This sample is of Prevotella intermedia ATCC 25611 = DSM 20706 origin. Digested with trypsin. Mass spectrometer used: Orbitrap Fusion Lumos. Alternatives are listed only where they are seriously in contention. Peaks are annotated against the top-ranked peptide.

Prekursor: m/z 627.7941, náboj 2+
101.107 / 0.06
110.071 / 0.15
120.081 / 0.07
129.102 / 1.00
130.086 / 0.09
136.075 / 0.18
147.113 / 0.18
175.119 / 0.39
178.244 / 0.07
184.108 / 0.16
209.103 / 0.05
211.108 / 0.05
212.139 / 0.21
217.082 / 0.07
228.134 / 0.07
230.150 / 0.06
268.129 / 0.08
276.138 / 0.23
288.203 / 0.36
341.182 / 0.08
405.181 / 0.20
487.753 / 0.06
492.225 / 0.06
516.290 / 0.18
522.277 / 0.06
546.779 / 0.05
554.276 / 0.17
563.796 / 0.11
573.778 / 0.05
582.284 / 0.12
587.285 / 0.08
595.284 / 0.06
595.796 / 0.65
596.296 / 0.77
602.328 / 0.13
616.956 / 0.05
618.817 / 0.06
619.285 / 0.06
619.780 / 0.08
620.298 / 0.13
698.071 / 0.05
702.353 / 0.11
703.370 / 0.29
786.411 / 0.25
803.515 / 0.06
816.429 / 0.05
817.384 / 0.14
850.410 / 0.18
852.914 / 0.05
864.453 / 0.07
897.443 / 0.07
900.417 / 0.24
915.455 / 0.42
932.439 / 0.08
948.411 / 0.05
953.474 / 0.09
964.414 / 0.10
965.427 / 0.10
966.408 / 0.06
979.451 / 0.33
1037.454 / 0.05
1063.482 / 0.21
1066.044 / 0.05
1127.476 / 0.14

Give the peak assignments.
175.119 = y1 +R, 288.203 = y2 +I, 602.328 = y5 +ANE, 703.370 = y6 +T, 850.410 = y7 +M(ox), 979.451 = y8 +E, 554.276 = y9(2+) +K, 276.138 = b2 +M(ox)K, 405.181 = b3 +E, 786.411 = y7-64, 915.455 = y8-64, 522.277 = y9-64(2+), 212.139 = b2-64, 341.182 = b3-64, 595.796 = precursor-64(2+), 619.285 = precursor-17(2+), 101.107 = imm(K), 596.296 = precursor-64(2+)+i

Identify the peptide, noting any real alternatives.
M(ox)KEM(ox)TANEIR (almost certain)
Likely also present: KYM(ox)DADQNVR/2 at m/z 628.29, with 516.290 = y4, 702.353 = y6, 817.384 = y7, 964.414 = y8, 1127.476 = y9